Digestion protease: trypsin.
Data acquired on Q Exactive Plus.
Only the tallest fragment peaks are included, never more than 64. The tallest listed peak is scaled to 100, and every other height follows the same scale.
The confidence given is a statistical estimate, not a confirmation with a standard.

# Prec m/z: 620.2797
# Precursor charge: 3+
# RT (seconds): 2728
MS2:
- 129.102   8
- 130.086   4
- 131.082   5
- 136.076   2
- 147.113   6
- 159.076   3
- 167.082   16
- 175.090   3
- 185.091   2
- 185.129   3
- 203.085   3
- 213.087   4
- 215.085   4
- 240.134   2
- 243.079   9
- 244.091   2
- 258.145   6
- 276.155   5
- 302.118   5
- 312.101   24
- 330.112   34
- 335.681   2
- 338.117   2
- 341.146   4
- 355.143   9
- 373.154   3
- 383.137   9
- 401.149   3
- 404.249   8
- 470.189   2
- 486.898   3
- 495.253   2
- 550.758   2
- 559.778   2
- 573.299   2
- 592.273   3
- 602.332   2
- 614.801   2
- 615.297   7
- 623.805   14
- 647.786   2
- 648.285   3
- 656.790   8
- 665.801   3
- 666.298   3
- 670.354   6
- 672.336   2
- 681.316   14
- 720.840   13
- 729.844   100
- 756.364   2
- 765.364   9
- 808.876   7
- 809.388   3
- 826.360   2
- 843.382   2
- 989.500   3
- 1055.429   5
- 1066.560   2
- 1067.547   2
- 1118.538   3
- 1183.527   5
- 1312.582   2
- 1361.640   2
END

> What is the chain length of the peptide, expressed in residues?
It has 16 residues.

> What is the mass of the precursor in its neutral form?
Taking the proton mass 1.00728 off the m/z and then multiplying by 3 gives 1857.817 Da.

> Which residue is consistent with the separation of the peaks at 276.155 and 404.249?
The peaks are 128.094 apart, matching lysine (K) with residue mass 128.095.

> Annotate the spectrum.
y1-H2O 129.102, y1-NH3 130.086, internal SA-CO 131.082, y1 147.113, internal SA 159.076, internal PD-CO 185.091, internal PD 213.087, a2 215.085, b2 243.079, internal DQ 244.091, y2-H2O 258.145, y2 276.155, a3 302.118, b3-H2O 312.101, b3 330.112, internal PDQ 341.146, a4 373.154, b4-H2O 383.137, b4 401.149, y3 404.249, internal PDQE 470.189, y8++ 495.253, y9++ 559.778, y10-H2O++ 614.801, y10-NH3++ 615.297, y10++ 623.805, y11++ 681.316, y12-H2O++ 720.840, y12++ 729.844, y13-H2O++ 756.364, y13++ 765.364, y14++ 808.876, y8 989.500, y9 1118.538, y11 1361.640

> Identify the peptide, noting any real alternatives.
[-17.0265]-QMSAPDQEAERNDKEK
Confidence in the match: very high, 99%

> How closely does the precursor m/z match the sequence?
+0.5 ppm, based on a calculated m/z of 620.2794.

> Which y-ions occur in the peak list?
y1, y2, y3, y8, y9, y10, y11, y12, y13 and y14.